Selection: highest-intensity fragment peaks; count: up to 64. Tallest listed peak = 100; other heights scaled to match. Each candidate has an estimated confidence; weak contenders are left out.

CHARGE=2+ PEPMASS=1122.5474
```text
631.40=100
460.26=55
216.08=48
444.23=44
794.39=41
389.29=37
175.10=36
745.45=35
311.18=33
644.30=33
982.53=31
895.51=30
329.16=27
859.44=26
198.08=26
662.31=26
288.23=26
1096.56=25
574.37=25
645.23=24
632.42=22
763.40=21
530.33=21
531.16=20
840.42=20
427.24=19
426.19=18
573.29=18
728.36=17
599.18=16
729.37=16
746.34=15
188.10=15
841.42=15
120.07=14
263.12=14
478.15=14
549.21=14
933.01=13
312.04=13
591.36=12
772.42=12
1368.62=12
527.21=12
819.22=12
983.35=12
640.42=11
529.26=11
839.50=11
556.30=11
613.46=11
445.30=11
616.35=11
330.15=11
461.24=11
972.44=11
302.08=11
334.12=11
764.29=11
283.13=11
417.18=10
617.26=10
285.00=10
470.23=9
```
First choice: NTIDFATLNSANSTYGNATLR
Certainty: high, 99%
Lower-ranked matches: none
Modifications: none | Molecular formula: C95H150N28O35 | Theoretical neutral mass: 2243.0818 Da | Precursor error: -0.7 ppm | Explained intensity: 70% | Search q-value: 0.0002 | From protein: TonB-dependent receptor (N4G62_01805, A0ABU5LLF3) | Position in protein: 366-386 | Observed mass: 2243.080 Da | Order not shown by the fragments: N1-T2, N9-A11
Explained peaks:
ion	m/z
imm(F)	120.07
y1	175.10
a2	188.10
b2-H2O	198.08
b2	216.08
y2	288.23
b3-H2O	311.18
b3	329.16
y3	389.29
b4-H2O	426.19
b4-NH3	427.24
b4	444.23
b4+i	445.30
y4	460.26
y4+i	461.24
y5-H2O	556.30
b5-H2O	573.29
y5	574.37
b5	591.36
y6-H2O	613.46
y6	631.40
y6+i	632.42
b6-H2O	644.30
b6	662.31
b7-H2O	745.45
b7	763.40
b7+i	764.29
y7	794.39
b8-NH3	859.44
y8	895.51
b9-H2O	972.44
y9	982.53
y9+i	983.35
y10	1096.56
y13	1368.62

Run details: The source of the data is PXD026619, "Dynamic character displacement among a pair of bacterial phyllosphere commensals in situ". Organisms in this study: Rhizobium sp. Leaf68 and Sphingomonas sp. Leaf257. enzyme=trypsin. The mass spectrometer used was Orbitrap Fusion, with HCD as the fragmentation method. The fragment scans are low resolution (about ±0.5 m/z).